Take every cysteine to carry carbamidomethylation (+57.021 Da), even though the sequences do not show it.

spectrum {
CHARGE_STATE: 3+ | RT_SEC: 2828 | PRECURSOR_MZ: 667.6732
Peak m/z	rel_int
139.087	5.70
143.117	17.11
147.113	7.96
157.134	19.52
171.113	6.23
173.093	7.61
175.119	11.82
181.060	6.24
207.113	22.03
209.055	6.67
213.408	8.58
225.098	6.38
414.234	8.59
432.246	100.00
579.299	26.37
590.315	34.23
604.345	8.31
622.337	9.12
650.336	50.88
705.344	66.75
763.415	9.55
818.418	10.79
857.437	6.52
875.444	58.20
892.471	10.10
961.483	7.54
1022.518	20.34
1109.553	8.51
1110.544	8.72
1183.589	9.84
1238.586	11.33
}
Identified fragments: 147.113 = y1+, 432.246 = y4+, 590.315 = y6+, 705.344 = y7+, 818.418 = y8+, 875.444 = y9+, 1022.518 = y10+, 1109.553 = y11+, 1238.586 = y12+, 579.299 = b5+, 650.336 = b6+, 763.415 = b7+, 892.471 = b8+, 1183.589 = b11+, 414.234 = y4-H2O+, 857.437 = y9-H2O+, 961.483 = b9-H2O+, 143.117 = int(GI-CO), 171.113 = int(GI)
Top candidate: GDRIHAIESFGIDGTPSTK
Confidence: high
Chemical formula: C86H137N25O30; Theoretical neutral mass: 1999.9963 Da; Mass error: +0.7 ppm; Intensity explained: 80%; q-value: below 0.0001; Protein match: Large ribosomal subunit protein uL4 (rplD, A0A4Y4B138); Observed mass: 1999.998 Da; Order taken from the database: G1-H5, G14-T15, P16-T18

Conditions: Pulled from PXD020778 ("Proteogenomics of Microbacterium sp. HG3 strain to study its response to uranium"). The sample derives from Microbacterium sp. Recorded for this sample: strain: HG3. Cleavage enzyme: trypsin. Instrument = Q Exactive HF.